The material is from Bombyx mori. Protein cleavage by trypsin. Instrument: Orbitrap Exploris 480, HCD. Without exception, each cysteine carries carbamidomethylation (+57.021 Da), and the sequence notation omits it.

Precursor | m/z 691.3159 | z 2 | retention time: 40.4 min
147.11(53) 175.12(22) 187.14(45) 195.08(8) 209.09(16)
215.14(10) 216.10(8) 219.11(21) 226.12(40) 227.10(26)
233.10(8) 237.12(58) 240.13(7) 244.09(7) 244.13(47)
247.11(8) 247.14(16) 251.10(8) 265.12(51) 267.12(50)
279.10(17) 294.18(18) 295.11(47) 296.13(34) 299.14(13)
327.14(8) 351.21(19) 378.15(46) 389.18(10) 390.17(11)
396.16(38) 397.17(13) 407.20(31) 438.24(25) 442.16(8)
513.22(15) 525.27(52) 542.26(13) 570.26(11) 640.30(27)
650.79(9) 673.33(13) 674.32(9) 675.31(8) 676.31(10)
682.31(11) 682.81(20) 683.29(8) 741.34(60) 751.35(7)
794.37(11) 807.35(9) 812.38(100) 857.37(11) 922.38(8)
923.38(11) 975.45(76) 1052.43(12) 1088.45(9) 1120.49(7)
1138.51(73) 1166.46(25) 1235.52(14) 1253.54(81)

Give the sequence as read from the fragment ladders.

The precursor ion at m/z 691.3159 carries charge 2+, so its neutral mass is 1380.617 Da.

Starting from water plus a proton (19.018), the y series reads from the C-terminus:
y1 147.11: +128.09 = K
y2 294.18: +147.07 = F
y3 351.21: +57.03 = G
y4 438.24: +87.03 = S
y5 525.27: +87.03 = S
y6 640.30: +115.03 = D
y7 741.34: +101.04 = T
y8 812.38: +71.04 = A
y9 975.45: +163.07 = Y
y10 1138.51: +163.06 = Y
y11 1253.54: +115.03 = D
From the last y ion up to MH+: 128.08 = K

b series, read from the N-terminus, beginning at a proton (1.007):
b2 244.13: +243.12 = a gap (could be D + K, or R + S, in either order)
b3 407.20: +163.07 = Y
b4 570.26: +163.06 = Y
b 857.37: +287.11 = a gap (could be T + W, in either order)
b 1088.45: +231.08 = a gap (could be A + C(+57.02), in either order)
b 1235.52: +147.07 = F
From the last b ion up to MH+ less water: 128.09 = K

Assigned peptide KDYYATDSSGFK, theoretical mass 1380.620 Da.

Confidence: very high, 99%
Assigned peaks: 812.38: y8, 1253.54: y11, 975.45: y9, 1138.51: y10, 741.34: y7, 147.11: y1, 525.27: y5, 244.13: b2, 226.12: b2-H2O, 407.20: b3, 640.30: y6, 227.10: b2-NH3, 438.24: y4, 682.81: parent-NH3++, 351.21: y3, 294.18: y2, 279.10: DY internal, 1235.52: b11, 542.26: a4, 299.14: YY-CO internal, 682.31: parent-H2O++, 794.37: y8-H2O, 857.37: b7, 390.17: b3-NH3, 570.26: b4, 389.18: b3-H2O, 1088.45: b10, 251.10: DY-CO internal, 327.14: YY internal, 1120.49: y10-H2O